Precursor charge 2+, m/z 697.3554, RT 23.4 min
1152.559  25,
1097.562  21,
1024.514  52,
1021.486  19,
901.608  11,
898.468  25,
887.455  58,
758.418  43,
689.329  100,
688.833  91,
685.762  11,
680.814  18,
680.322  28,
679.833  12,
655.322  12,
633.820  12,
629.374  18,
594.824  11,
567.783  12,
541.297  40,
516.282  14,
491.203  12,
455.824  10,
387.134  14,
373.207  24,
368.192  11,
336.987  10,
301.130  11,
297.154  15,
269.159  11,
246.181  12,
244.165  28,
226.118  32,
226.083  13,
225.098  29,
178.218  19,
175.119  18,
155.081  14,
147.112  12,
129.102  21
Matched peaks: 147.112: y1 +K | 244.165: y2 +P | 373.207: y3 +E | 541.297: y5 +PA | 898.468: y10 | 1097.562: y12 +AQ | 155.081: b2 +GP | 226.118: b3 +A | 297.154: b4 +A | 368.192: b5 +A | 129.102: y1-H2O | 269.159: a4
Suggested sequence: GPAAAQGSAAAPAEPK 0.99
Modifications: none | Elemental formula: C59H96N18O21 | Precursor mass error: -2.5 ppm | Share of listed intensity explained: 27%

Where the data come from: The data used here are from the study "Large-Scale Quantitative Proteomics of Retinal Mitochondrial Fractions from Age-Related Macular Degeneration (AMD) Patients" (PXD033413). In terms of species, the sample is from Homo sapiens. Experimental condition: material: retinal pigment epithelium, organelle-enriched fraction; clinical group: early AMD (Minnesota Grading System stage 2). Peptides were produced with trypsin as the protease. Source instrument: Orbitrap Fusion Lumos.